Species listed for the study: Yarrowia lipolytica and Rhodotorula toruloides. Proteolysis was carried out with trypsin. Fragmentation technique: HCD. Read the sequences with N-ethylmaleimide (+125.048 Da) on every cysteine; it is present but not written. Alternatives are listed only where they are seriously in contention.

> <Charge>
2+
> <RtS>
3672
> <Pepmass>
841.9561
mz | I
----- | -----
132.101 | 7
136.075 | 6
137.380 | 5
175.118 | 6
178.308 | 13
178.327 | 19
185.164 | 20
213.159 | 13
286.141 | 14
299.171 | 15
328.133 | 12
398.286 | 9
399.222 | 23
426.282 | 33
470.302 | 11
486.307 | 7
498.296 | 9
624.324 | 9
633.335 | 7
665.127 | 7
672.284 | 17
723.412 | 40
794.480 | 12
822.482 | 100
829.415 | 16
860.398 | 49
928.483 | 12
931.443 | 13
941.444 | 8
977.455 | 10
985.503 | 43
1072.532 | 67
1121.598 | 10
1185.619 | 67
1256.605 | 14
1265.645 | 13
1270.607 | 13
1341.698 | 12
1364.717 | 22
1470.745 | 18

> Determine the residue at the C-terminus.
Arginine, symbol R.

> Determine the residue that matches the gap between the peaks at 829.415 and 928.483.
A residue mass of 99.068, that of valine (V), matches the observed gap of 99.068.

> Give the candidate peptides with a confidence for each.
- LVEGVLSGVNDNPTIR, probability 99%

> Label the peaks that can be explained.
y1: 175.12
a2: 185.16
b2: 213.16
int VEG: 286.14
b4: 399.22
y4: 486.31
b5: 498.30
y7: 829.42
y8: 928.48
y9: 985.50
y10: 1072.53
y11: 1185.62
y13: 1341.70
y14: 1470.75

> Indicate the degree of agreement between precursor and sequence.
Calculation gives m/z 841.9572, hence an error of -1.3 ppm.